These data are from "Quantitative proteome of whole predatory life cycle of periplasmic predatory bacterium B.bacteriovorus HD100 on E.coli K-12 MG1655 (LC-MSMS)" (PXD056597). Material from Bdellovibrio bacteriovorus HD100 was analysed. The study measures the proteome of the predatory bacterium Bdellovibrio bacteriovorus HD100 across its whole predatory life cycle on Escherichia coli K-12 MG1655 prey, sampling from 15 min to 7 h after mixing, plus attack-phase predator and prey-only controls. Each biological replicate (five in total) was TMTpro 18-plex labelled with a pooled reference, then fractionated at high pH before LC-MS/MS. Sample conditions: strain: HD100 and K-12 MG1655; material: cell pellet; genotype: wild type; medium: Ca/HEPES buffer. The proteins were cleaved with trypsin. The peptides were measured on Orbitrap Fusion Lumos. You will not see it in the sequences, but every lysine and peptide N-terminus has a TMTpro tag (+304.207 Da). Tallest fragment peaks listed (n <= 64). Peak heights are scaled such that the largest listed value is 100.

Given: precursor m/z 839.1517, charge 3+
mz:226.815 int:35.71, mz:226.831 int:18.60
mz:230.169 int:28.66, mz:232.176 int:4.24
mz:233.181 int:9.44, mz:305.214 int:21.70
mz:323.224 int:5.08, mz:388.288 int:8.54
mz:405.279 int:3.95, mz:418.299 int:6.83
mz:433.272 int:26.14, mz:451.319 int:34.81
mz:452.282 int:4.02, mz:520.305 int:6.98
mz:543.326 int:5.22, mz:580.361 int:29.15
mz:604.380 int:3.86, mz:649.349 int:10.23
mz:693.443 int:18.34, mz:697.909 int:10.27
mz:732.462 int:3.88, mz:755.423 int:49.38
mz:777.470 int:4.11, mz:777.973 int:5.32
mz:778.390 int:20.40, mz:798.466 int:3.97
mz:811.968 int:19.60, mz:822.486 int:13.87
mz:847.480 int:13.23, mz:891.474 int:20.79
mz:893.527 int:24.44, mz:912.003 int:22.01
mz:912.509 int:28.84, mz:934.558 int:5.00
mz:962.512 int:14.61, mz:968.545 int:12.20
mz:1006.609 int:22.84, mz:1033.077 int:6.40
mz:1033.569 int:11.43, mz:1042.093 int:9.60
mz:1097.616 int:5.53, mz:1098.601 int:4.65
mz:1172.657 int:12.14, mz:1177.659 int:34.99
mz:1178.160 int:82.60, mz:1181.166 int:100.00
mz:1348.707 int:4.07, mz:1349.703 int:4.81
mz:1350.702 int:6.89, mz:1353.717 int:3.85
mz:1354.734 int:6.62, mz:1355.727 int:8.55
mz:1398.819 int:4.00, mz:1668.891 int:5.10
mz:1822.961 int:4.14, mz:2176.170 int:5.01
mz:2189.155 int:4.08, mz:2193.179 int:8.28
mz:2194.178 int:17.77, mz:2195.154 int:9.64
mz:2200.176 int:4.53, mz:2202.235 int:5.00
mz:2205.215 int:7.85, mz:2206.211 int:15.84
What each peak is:
451.319	y1
580.361	y2
693.443	y3
822.486	y4
893.527	y5
1006.609	y6
777.470	y8(2+)
1042.093	y13(2+)
433.272	b1
520.305	b2
649.349	b3
778.390	b4
891.474	b5
962.512	b6
697.909	b7(2+)
755.423	b8(2+)
811.968	b9(2+)
847.480	b10(2+)
912.003	b11(2+)
968.545	b12(2+)
1033.077	b13(2+)
1033.569	y13-NH3(2+)
405.279	a1
732.462	internal LAKD
305.214	cleaved tag
777.973	y8(2+) M+1
912.509	b11(2+) M+1
First choice: QSEELAKDIAEIEK [0.99]
Molecular formula: C92[13C]21H190N20[15N]6O36
Calculated mass: 2514.4363 Da
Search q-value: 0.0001
Source protein: DNA polymerase I (polA, Q6MPP6)
Location: 498-511
Protein's organism: Bdellovibrio bacteriovorus
Order not shown by the fragments: none